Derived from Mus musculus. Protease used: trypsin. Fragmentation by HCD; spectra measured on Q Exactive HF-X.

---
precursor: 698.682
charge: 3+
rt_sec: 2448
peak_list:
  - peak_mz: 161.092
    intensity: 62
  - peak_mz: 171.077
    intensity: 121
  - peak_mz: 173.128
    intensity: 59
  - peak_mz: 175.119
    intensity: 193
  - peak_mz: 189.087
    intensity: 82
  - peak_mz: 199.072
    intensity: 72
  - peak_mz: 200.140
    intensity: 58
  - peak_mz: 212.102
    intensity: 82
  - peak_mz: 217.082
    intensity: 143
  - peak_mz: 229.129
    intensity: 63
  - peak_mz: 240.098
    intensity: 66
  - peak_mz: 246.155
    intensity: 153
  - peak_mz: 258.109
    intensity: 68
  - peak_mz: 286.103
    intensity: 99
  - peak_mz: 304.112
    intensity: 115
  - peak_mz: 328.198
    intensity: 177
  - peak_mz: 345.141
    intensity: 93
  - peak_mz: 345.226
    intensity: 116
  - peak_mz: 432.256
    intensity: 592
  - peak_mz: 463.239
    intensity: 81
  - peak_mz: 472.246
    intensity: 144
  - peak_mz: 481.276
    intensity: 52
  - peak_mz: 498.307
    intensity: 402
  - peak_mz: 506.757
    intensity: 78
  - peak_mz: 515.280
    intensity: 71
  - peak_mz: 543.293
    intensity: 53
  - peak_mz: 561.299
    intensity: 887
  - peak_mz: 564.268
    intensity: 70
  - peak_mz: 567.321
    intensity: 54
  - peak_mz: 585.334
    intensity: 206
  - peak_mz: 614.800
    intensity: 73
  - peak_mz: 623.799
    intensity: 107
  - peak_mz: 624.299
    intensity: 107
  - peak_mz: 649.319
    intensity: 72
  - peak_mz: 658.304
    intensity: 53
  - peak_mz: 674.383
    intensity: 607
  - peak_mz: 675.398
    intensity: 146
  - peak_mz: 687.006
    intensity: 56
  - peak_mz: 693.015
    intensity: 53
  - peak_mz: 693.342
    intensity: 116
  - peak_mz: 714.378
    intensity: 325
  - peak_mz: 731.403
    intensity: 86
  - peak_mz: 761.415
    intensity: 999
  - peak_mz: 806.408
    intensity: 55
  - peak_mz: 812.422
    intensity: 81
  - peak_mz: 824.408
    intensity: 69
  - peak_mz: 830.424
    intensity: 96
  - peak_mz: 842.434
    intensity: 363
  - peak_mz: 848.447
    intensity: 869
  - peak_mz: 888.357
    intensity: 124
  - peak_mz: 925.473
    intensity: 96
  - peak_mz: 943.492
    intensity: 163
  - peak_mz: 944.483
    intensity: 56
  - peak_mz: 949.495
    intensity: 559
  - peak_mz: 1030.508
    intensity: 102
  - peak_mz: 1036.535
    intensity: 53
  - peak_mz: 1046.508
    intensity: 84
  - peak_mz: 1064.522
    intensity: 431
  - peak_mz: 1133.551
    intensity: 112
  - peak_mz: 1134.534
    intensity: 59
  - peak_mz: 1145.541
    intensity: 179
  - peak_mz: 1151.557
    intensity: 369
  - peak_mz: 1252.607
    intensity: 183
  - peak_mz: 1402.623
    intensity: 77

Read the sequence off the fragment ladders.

Taking the precursor at m/z 698.682 with its charge of 3+, we get a neutral mass of 2093.024 Da.

y series, C-terminal residue first, counted from water plus a proton (19.018):
y1 175.119: +156.101 = R
y2 246.155: +71.036 = A
y3 345.226: +99.071 = V
y4 432.256: +87.030 = S
y5 561.299: +129.043 = E
y6 674.383: +113.084 = L/I
y7 761.415: +87.032 = S
y8 848.447: +87.032 = S
y9 949.495: +101.048 = T
y10 1064.522: +115.027 = D
y11 1151.557: +87.035 = S
y12 1252.607: +101.050 = T
MH+ exceeds the last y ion by 841.42, corresponding to a gap, not read here

b series, read from the N-terminus, beginning at a proton (1.007):
b2 200.140: +199.133 = a gap (could be A + K, in either order)
b3 328.198: +128.058 = Q
b5 498.307: +170.109 = a gap (could be A + V, or G + L/I, in either order)
b6 585.334: +87.027 = S
b7 714.378: +129.044 = E
b8 842.434: +128.056 = Q
b9 943.492: +101.058 = T
b10 1030.508: +87.016 = S
b11 1145.541: +115.033 = D

These singly charged ions give only part of the sequence: <gap 199.133>Q<gap 170.109>SEQTSDTSSLESVAR. Each L may be isoleucine.

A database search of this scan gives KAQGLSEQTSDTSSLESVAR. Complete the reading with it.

KA weighs 199.132, for the gap of 199.133.
GL weighs 170.106, for the gap of 170.109.
The peptide's calculated mass is 2093.024 Da.

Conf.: confident
Ion assignments:
int TS-28: 161.09
int TS-18: 171.08
y1: 175.12
int TS: 189.09
int SE-18: 199.07
b2: 200.14
int SE: 217.08
y2-17: 229.13
int EQ-18: 240.10
y2: 246.16
int EQ: 258.11
int TSD-18: 286.10
int TSD: 304.11
b3: 328.20
int SEQ: 345.14
y3: 345.23
y4: 432.26
b9-18(2+): 463.24
b9(2+): 472.25
b5-17: 481.28
b5: 498.31
b10-18(2+): 506.76
y5-18: 543.29
y5: 561.30
b11-18(2+): 564.27
b6-18: 567.32
b6: 585.33
b12-18(2+): 614.80
b12(2+): 623.80
b12(2+)+i: 624.30
b13-18(2+): 658.30
y6: 674.38
b7: 714.38
y7: 761.42
b8: 842.43
y8: 848.45
b9-18: 925.47
b9: 943.49
y9: 949.50
b10: 1030.51
y10-18: 1046.51
y10: 1064.52
y11-18: 1133.55
y11-17: 1134.53
b11: 1145.54
y11: 1151.56
y12: 1252.61